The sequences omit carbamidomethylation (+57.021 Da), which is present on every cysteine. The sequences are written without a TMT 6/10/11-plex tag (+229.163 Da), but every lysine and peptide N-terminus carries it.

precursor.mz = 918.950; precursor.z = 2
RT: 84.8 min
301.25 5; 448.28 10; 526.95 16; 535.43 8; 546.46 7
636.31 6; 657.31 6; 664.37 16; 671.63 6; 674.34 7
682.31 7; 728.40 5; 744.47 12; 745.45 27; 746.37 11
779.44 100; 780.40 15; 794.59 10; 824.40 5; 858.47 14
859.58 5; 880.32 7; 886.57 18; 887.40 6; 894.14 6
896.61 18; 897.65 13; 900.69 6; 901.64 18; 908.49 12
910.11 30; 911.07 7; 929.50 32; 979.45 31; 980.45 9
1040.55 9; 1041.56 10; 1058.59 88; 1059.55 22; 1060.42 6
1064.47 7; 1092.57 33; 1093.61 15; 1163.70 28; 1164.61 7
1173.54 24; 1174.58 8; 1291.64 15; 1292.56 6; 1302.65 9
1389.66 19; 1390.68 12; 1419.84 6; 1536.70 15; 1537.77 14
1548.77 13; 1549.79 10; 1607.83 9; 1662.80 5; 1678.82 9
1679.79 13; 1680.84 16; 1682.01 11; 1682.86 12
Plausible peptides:
  AFSEDEALAQQENR [almost certain, 99%]
Formula: C74[13C]4H122N21[15N]O29
Calculated monoisotopic mass: 1835.8853 Da
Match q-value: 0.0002
From protein: Rho GTPase-activating protein 39 (ARHGAP39, Q9C0H5)
Position in protein: 602-615
Observed mass: 1835.885 Da
Explained peaks:
301.25	b1
448.28	b2
535.43	b3
546.46	y4
636.31	a4
657.31	y5-NH3
664.37	b4
674.34	y5
728.40	y6-NH3
745.45	y6
746.37	y6 13C
779.44	b5
780.40	b5 13C
858.47	y7
859.58	y7 13C
880.32	a6
908.49	b6
910.11	prec-H2O++
929.50	y8
979.45	b7
980.45	b7 13C
1040.55	y9-H2O
1041.56	y9-NH3
1058.59	y9
1059.55	y9 13C
1092.57	b8
1093.61	b8 13C
1163.70	b9
1164.61	b9 13C
1173.54	y10
1174.58	y10 13C
1291.64	b10
1292.56	b10 13C
1302.65	y11
1389.66	y12
1390.68	y12 13C
1419.84	b11
1536.70	y13
1537.77	y13 13C
1548.77	b12
1549.79	b12 13C
1662.80	b13

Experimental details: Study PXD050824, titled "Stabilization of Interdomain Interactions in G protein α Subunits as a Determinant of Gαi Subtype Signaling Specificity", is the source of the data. Sample source (organism): Homo sapiens. Proximity-labeling proteomics compared the interaction partners of the closely related G protein subunits Gαi1 and Gαi2 to explain why Gαi1 engages targets such as PDZ-RhoGEF more strongly. Labeled proteins were digested on bead, multiplexed with TMT 11-plex and fractionated, so each run mixes all conditions. The protein sample was treated with trypsin for digestion. Measured on Orbitrap Fusion (CID). The fragment scans are low resolution (about ±0.5 m/z).